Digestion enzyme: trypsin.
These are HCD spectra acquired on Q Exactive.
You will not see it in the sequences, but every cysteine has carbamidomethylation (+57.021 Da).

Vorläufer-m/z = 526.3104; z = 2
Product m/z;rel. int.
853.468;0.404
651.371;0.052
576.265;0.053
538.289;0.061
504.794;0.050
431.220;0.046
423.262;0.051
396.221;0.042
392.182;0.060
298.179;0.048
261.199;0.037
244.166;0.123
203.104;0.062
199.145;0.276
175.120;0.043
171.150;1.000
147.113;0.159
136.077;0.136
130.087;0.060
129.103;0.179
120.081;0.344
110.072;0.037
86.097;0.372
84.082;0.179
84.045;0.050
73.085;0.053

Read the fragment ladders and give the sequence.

For the precursor at m/z 526.3104 in charge state 2+, the neutral mass is 1050.606 Da.

y series | from C-terminus | start H2O + H+ (19.018):
y1 147.113: +128.095 = K
y3 423.262: +276.149 = possibly L/I + Y (order not shown)
y4 538.289: +115.027 = D
y5 651.371: +113.082 = L/I
y7 853.468: +202.097 = possibly A + M, or T + T (order not shown)
Whole peptide (MH+) minus the last y ion: 198.15 = a mass that would fit V + V

From these steps alone: [198.15][202.097]LD[276.149]K. L = Leu or Ile.

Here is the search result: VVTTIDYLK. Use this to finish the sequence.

VV accounts for the 198.15 gap (calc. 198.137).
TT accounts for the 202.097 gap (calc. 202.095).
YL accounts for the 276.149 gap (calc. 276.147).
The whole peptide comes to 1050.596 Da, against 1050.606 measured.

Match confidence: 99%
Identified fragments:
m/z 84.08: immonium K-NH3
m/z 86.10: immonium L/I
m/z 129.10: y1-H2O
m/z 130.09: y1-NH3
m/z 136.08: immonium Y
m/z 147.11: y1
m/z 171.15: a2
m/z 199.15: b2
m/z 203.10: int(TT)
m/z 392.18: int(IDY)
m/z 423.26: y3
m/z 538.29: y4
m/z 651.37: y5
m/z 853.47: y7